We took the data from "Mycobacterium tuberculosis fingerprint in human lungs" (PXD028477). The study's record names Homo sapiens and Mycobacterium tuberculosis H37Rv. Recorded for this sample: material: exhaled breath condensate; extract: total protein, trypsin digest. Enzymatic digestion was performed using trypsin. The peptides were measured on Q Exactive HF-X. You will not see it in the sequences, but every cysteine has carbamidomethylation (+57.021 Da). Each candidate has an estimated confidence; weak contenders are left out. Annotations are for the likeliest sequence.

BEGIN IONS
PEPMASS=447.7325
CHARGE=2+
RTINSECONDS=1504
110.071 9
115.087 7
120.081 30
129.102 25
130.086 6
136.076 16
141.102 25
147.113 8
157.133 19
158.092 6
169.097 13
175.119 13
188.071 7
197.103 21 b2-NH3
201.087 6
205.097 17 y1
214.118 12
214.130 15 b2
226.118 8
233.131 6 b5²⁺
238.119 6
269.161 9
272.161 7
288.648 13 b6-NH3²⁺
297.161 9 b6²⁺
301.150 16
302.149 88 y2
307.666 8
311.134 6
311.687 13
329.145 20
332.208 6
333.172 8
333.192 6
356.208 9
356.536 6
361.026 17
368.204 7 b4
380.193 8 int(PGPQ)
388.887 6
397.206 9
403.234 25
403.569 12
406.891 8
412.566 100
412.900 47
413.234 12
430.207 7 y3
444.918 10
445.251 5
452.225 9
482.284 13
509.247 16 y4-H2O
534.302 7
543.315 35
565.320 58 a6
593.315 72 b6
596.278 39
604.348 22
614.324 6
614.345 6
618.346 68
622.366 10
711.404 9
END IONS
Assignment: GRPGPQPW
ID confidence: very likely
Monoisotopic mass: 893.4508 Da; From protein: Coagulation factor XII (F12, P00748); Location: 65-72